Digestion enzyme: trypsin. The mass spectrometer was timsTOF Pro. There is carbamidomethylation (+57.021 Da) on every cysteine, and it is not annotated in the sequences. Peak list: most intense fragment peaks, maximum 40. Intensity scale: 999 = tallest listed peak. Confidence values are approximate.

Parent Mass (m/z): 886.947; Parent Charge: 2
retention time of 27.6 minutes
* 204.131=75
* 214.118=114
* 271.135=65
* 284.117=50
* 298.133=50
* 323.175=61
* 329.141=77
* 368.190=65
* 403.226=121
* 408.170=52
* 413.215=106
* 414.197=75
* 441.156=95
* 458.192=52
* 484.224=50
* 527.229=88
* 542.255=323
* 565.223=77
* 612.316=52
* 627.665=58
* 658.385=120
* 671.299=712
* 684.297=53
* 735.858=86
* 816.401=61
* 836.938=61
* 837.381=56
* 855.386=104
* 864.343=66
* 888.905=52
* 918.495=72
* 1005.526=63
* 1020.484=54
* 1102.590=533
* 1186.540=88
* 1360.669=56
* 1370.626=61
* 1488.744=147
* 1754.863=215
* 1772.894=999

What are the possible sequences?
AAAAQEEPSPYAAIAQGK
Confidence: firm

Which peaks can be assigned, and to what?
b7 (671.299) | y11 (1102.590) | b6 (542.255) | y14 (1488.744) | y4 (403.226) | y7 (658.385) | b3 (214.118) | b5 (413.215) | b9 (855.386) | b12 (1186.540) | y14-H2O^2 (735.858) | y2 (204.131) | y9 (918.495) | y10 (1005.526) | y13 (1360.669) | b9-H2O (837.381)